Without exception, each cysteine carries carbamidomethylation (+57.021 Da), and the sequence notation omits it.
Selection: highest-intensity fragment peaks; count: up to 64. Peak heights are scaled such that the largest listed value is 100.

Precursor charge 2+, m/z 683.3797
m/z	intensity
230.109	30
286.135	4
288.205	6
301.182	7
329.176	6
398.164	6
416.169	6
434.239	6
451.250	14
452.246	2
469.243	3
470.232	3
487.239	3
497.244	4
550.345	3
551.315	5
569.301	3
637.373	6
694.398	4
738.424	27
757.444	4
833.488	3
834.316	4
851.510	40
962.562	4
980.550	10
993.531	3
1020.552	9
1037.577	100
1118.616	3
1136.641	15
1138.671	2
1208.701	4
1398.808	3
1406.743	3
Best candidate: TGAVGEITSVYLR
Confidence in the match: 99%
Elemental formula: C60H100N16O20 | Error: +10.9 ppm | Matched intensity: 65% | Bond coverage: 8 of 12 | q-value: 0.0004 | Residues whose order the peaks leave open: T1-A3, V10-Y11, L12-R13
Fragment annotation: {"y2": 288.205, "y4": 550.345, "y5": 637.373, "y6": 738.424, "y7": 851.510, "y8": 980.550, "y9": 1037.577, "y10": 1136.641, "y3-NH3": 434.239, "y7-H2O": 833.488, "y9-NH3": 1020.552, "y10-H2O": 1118.616, "b6-H2O": 497.244}

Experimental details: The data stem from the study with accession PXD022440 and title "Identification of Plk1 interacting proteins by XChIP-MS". The material is from Xenopus laevis. Sample conditions: material: chromatin immunoprecipitate from sperm nuclei replicated in egg extract; extract: formaldehyde cross-linked chromatin immunoprecipitation, in-gel tryptic digest. The enzyme used for digestion was trypsin. Instrument used: TripleTOF 4600.